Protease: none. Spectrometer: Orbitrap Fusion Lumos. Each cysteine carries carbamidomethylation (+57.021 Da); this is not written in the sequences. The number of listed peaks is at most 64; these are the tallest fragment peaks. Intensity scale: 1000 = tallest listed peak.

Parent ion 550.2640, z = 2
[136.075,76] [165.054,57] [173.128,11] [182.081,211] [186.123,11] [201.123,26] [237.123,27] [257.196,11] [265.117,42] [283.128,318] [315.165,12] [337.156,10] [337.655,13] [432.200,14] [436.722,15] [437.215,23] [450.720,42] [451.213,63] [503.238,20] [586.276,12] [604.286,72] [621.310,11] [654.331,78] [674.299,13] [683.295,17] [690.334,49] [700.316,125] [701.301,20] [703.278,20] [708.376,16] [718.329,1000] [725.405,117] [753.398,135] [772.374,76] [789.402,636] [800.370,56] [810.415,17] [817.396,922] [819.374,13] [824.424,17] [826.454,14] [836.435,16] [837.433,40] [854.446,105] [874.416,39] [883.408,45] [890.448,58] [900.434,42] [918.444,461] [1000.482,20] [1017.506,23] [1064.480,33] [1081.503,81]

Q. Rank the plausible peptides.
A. M(+15.99)QRATNVTY (0.99)

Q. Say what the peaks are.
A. 136.075 Imm-Y | 173.128 int(VT-CO) | 182.081 y(1) | 201.123 int(VT) | 265.117 y(2)-H2O | 283.128 y(2) | 315.165 int(TNV) | 432.200 b(3) | 450.720 b(8)-H2O++ | 451.213 b(8)-NH3++ | 503.238 b(4) | 586.276 b(5)-H2O | 604.286 b(5) | 654.331 b(6)-CH4SO | 690.334 a(6) | 700.316 b(6)-H2O | 701.301 b(6)-NH3 | 718.329 b(6) | 753.398 b(7)-CH4SO | 789.402 a(7) | 800.370 b(7)-NH3 | 817.396 b(7) | 824.424 y(7) | 854.446 b(8)-CH4SO | 890.448 a(8) | 900.434 b(8)-H2O | 918.444 b(8)